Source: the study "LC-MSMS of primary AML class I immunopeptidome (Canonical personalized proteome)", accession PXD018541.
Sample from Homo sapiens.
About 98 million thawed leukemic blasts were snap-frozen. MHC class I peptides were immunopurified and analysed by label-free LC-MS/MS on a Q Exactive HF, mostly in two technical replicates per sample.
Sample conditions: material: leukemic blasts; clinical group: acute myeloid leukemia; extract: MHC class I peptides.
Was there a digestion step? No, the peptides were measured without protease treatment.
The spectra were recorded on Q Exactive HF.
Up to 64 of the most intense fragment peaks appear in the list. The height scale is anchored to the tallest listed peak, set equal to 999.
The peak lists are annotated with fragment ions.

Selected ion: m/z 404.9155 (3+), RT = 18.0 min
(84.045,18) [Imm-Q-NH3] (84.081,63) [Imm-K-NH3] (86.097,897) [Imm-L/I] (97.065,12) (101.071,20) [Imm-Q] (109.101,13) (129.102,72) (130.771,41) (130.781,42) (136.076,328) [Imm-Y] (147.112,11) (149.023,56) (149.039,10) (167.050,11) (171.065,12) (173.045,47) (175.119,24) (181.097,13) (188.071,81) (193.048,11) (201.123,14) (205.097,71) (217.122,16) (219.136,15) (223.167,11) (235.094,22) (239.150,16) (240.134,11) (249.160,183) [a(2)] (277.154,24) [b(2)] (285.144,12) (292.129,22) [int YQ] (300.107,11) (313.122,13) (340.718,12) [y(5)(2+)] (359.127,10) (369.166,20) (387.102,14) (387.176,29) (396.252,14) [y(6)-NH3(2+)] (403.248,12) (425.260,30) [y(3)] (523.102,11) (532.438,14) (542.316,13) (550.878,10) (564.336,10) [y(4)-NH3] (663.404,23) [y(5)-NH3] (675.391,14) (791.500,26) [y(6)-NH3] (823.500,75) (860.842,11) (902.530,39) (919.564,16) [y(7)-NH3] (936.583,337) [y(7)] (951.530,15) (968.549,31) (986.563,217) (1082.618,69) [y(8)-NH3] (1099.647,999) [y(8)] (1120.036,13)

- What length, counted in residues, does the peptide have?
  The peptide has 9 residues.

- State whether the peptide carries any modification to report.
  Nope.

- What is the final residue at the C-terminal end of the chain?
  Leucine or isoleucine, L/I.

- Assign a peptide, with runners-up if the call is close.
  IYQKVRHRL
Chance of being right: 99%

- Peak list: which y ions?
  y3, y5, y7 and y8.